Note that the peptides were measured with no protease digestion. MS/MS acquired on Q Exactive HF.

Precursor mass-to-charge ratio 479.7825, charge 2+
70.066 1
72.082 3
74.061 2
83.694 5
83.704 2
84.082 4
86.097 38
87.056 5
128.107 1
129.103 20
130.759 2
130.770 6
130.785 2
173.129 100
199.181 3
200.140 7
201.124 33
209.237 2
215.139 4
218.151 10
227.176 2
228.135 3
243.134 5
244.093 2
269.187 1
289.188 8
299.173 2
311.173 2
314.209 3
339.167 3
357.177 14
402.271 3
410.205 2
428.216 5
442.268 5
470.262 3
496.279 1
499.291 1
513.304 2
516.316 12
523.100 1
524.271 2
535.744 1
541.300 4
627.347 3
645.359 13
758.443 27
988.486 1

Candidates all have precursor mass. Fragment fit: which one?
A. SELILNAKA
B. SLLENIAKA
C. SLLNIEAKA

Option: B; peptide: SLLENIAKA.

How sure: near certain
Explained peaks: 84.082 Imm-K-NH3, 86.097 Imm-L/I, 87.056 Imm-N, 173.129 a(2), 199.181 internal-LL-CO, 200.140 y(2)-H2O, 201.124 b(2), 215.139 internal-LE-CO, 218.151 y(2), 227.176 internal-LL, 228.135 internal-NI, 243.134 internal-LE, 244.093 internal-EN, 289.188 y(3), 299.173 internal-NIA, 314.209 b(3), 339.167 internal-LEN-H2O, 357.177 internal-LEN, 402.271 y(4), 428.216 internal-ENIA, 470.262 internal-LLEN, 499.291 y(5)-NH3, 516.316 y(5), 627.347 y(6)-H2O, 645.359 y(6), 758.443 y(7)